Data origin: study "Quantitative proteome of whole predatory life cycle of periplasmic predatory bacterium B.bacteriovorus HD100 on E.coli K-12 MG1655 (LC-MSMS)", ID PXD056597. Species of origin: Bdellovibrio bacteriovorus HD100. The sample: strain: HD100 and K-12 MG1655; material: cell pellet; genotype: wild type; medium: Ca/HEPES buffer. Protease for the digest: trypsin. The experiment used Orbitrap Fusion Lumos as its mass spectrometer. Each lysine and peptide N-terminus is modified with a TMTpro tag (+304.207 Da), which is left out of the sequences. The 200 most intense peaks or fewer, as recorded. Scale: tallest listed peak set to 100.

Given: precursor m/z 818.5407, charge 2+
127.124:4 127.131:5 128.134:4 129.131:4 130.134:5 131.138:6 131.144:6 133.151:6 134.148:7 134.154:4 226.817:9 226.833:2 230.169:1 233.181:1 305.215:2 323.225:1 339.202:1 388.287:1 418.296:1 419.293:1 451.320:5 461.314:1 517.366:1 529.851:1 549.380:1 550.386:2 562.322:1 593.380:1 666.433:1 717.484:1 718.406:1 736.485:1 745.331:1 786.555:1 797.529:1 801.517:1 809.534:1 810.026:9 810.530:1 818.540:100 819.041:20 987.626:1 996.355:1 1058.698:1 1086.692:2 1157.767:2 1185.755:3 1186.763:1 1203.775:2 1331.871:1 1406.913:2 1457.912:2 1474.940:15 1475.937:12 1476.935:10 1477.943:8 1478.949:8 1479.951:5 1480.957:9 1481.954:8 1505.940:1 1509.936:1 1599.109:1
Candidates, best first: {"RILVNSVVK": 0.99}
Molecular formula: C62[13C]14H136N16[15N]4O18 | Monoisotopic mass: 1635.0693 Da | Explained intensity: 65% | Bond coverage: 6 of 8 | Organism: Bdellovibrio bacteriovorus | Measured neutral mass: 1635.067 Da
Assigned peaks: 818.540 -> precursor++; 819.041 -> precursor++ M+1; 810.026 -> precursor-NH3++; 134.148 -> reporter; 133.151 -> reporter; 131.144 -> reporter; 131.138 -> reporter; 451.320 -> y1; 130.134 -> reporter; 127.131 -> reporter; 127.124 -> reporter; 129.131 -> reporter; 134.154 -> reporter; 128.134 -> reporter; 1185.755 -> b8; 1157.767 -> y8-H2O; 550.386 -> y2; 1086.692 -> b7; 305.215 -> cleaved tag; 810.530 -> precursor-NH3++ M+1; 1186.763 -> b8 M+1; 1058.698 -> a7; 461.314 -> b1; 809.534 -> precursor-H2O++; 736.485 -> y4; 987.626 -> b6; 593.380 -> b8++; 786.555 -> b4